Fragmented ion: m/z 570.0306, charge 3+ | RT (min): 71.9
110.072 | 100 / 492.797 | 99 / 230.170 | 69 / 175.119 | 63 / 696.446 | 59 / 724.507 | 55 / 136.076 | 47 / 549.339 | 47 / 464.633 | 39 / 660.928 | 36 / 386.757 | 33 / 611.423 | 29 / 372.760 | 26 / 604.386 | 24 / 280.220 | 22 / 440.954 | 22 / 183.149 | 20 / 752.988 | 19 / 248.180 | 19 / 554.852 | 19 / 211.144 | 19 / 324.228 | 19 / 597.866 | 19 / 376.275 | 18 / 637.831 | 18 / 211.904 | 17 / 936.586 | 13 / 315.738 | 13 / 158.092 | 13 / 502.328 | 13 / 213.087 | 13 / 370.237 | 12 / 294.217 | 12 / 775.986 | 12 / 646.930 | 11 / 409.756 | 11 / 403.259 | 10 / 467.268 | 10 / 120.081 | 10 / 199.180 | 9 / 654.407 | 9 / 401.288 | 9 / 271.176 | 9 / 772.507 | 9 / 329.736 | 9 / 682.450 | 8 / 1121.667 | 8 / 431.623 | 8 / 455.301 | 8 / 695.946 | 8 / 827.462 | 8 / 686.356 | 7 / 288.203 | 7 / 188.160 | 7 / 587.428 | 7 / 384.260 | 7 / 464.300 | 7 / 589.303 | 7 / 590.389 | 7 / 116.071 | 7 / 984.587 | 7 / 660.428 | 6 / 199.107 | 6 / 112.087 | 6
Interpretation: (tmt)-K(tmt)ANPDLPILIR
Confidence: confident
Mods: a TMT 6/10/11-plex tag on the N-terminus and a TMT 6/10/11-plex tag on K1
Calculated mass: 1707.0813 Da
Precursor mass error: -6.6 ppm
Share of listed intensity explained: 43%
Precursor neutral mass: 1707.070 Da
Labelled peaks:
mz,ion
112.087,immonium R-17
158.092,y1-17
175.119,y1
230.170,cleaved tag
271.176,y2-17
288.203,y2
294.217,b1^2
324.228,int(LPI)
329.736,b2^2
384.260,y3-17
386.757,b3^2
401.288,y3
492.797,b5^2
549.339,b6^2
587.428,b1
597.866,b7^2
611.423,y5
654.407,b8^2
724.507,y6
772.507,b3
936.586,y8
984.587,b5
1121.667,y10

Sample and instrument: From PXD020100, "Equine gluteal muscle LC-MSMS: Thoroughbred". Species sampled: Equus caballus. Sample details: strain: Thoroughbred; material: gluteus medius muscle; mixed groups: 5 RER-susceptible and 5 control horses in one TMT11 multiplex. Proteins were digested with trypsin. Data acquired on Q Exactive HF.